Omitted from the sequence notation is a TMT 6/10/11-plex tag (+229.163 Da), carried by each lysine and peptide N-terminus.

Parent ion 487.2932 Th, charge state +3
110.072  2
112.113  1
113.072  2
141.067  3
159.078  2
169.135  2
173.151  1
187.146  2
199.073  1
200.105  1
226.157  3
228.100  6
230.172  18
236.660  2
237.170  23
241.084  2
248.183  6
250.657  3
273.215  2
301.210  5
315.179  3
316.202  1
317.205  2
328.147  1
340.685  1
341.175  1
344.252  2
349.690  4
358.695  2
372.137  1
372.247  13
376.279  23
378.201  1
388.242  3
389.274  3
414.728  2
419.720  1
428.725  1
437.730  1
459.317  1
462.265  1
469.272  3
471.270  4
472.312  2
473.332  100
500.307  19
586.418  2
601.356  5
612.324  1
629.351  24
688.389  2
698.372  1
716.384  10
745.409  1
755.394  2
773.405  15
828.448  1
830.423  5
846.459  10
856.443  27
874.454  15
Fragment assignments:
y2++	237.170
b3++	315.179
b4-H2O++	349.690
b4++	358.695
y1+	376.279
b5-H2O++	378.201
y2+	473.332
a3+	601.356
b3-NH3+	612.324
b3+	629.351
a4+	688.389
b4-H2O+	698.372
b4+	716.384
a5+	745.409
b5-H2O+	755.394
b5+	773.405
Top candidate: QDRSGITPK, 70%; QDRSGTIPK, 25%

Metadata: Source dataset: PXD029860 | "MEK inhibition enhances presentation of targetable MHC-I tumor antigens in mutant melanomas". Derived from Homo sapiens. MHC-I peptide immunoprecipitation from melanoma cell lines treated with MEK inhibitors (binimetinib or trametinib), multiplexed quantitative LC-MS/MS on Orbitrap Q Exactive HF-X or Orbitrap Exploris 480. Sample details: strain: SK-MEL-28; material: melanoma cells. Proteins were subjected to digestion with trypsin. The measurements used Orbitrap Exploris 480 as the mass spectrometer and HCD for fragmentation.